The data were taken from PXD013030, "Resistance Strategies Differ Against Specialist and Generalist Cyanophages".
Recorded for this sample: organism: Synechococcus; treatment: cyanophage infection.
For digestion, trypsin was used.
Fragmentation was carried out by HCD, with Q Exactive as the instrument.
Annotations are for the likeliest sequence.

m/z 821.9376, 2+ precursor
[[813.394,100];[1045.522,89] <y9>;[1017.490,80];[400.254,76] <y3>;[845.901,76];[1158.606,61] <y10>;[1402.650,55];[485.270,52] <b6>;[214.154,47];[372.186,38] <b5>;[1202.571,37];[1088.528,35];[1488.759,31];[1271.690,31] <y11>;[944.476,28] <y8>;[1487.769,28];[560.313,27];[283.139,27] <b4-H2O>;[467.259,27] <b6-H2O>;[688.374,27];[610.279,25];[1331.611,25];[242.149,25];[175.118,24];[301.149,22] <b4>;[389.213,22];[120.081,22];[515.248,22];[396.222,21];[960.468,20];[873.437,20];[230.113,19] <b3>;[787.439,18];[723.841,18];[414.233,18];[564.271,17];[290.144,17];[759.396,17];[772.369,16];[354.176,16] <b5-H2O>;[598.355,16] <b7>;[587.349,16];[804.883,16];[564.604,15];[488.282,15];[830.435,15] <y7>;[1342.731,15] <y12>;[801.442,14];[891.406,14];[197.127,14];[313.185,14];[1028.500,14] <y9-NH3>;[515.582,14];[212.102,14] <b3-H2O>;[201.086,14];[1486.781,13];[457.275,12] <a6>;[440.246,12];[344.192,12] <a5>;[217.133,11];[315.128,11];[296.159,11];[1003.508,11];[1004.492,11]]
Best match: AASAALITNTNSQPK[Formyl]K, moderate; AASAALITNTNSQPKK[Formyl], very low
These differ only in where the modification sits.
Measured neutral mass: 1641.861 Da